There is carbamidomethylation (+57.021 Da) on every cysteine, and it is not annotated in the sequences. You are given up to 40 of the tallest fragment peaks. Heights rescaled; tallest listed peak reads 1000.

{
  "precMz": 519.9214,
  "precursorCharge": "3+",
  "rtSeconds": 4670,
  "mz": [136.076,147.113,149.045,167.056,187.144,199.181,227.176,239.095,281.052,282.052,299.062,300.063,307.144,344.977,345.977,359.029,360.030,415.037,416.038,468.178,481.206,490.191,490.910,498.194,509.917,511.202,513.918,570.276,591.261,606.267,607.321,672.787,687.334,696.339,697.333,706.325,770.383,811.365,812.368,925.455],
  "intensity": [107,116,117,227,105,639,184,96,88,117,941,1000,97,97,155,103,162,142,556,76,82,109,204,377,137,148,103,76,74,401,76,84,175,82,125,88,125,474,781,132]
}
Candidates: unidentified
Observed mass: 1556.742 Da

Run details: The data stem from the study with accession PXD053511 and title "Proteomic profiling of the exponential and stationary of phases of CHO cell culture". The sample material stems from Cricetulus griseus. Sample conditions: strain: CHO-K1GS (non-antibody producing); material: cell pellet; medium: CD FortiCHO with 4 mM L-glutamine; treatment: cycloheximide before harvest; dose: 100 µg/ml for 5 min; time: 96 h (exponential phase). Proteolytic enzyme: trypsin. Spectra were acquired by HCD fragmentation; the instrument was Orbitrap Eclipse.